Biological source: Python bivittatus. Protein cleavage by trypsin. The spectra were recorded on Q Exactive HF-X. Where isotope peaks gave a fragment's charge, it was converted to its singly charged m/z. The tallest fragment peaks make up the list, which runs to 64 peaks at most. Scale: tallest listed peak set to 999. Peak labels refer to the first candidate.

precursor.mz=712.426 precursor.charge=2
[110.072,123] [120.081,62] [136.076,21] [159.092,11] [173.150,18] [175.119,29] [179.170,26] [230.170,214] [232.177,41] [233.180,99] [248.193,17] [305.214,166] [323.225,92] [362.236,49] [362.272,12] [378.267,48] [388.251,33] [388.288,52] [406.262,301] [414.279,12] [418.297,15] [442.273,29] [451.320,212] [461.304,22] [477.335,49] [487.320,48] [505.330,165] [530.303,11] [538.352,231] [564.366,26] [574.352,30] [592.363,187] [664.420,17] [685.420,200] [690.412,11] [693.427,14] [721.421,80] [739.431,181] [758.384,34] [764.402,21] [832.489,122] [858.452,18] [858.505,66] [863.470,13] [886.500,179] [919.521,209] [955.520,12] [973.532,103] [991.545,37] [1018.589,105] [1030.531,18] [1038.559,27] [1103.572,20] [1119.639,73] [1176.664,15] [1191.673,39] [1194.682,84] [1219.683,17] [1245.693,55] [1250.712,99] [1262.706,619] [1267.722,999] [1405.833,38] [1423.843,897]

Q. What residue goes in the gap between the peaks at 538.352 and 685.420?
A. Measured gap 147.068 versus residue mass 147.068: a match to phenylalanine (F).

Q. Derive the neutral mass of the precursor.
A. 1422.837 Da. Working: subtract the proton mass 1.00728 from the m/z, then multiply by 2.

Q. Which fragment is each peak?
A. 451.320 -> y1 +K(+304.21), 538.352 -> y2 +S, 685.420 -> y3 +F, 832.489 -> y4 +F, 919.521 -> y5 +S, 1018.589 -> y6 +V, 406.262 -> b1 +(+304.21)-T, 505.330 -> b2 +V, 592.363 -> b3 +S, 739.431 -> b4 +F, 886.500 -> b5 +F, 973.532 -> b6 +S, 487.320 -> b2-18, 574.352 -> b3-18, 721.421 -> b4-18, 955.520 -> b6-18, 378.267 -> a1, 477.335 -> a2, 564.366 -> a3, 858.505 -> a5, 1423.843 -> precursor, 120.081 -> F immonium, 305.214 -> tag ion

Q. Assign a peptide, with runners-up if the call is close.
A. {"(+304.21)-TVSFFSK(+304.21)": "very strong"}

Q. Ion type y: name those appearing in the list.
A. y1, y2, y3, y4, y5 and y6.

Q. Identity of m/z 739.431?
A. Assignment for m/z 739.431: b4, i.e. the first 4 residues (TVSF), charge 1+.